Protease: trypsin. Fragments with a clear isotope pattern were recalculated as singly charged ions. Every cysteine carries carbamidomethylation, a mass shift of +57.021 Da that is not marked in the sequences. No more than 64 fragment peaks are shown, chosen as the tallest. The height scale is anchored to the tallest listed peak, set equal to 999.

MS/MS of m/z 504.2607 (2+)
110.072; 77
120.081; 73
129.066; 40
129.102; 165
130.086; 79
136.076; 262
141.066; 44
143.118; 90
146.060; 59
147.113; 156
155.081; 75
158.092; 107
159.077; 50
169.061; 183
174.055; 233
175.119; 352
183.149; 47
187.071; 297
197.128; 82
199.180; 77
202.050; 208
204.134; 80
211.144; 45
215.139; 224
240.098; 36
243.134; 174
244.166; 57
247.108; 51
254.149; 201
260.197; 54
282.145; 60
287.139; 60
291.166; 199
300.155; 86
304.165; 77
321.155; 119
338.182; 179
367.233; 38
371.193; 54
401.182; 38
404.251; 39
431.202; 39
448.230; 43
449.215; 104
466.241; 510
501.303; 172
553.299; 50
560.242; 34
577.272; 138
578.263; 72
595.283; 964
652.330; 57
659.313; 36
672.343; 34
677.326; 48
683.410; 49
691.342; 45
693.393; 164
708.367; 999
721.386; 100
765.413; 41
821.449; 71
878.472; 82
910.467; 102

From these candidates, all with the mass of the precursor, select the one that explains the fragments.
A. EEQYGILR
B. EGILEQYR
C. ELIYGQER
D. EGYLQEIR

Best fit: B
The number of matched b and y ions is 2 for A, 9 for B, 4 for C and 4 for D.

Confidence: confident, 99%
What each peak is: imm(Y) (136.076) | y1-NH3 (158.092) | a2 (159.077) | b2-H2O (169.061) | y1 (175.119) | b2 (187.071) | int. LE-CO (215.139) | int. LE (243.134) | b3-H2O (282.145) | b3 (300.155) | y2-NH3 (321.155) | y2 (338.182) | int. LEQ (371.193) | y3-H2O (448.230) | y3-NH3 (449.215) | y3 (466.241) | y4-H2O (577.272) | y4 (595.283) | b6-H2O (652.330) | y5-NH3 (691.342) | y5 (708.367) | y6 (821.449) | y7 (878.472)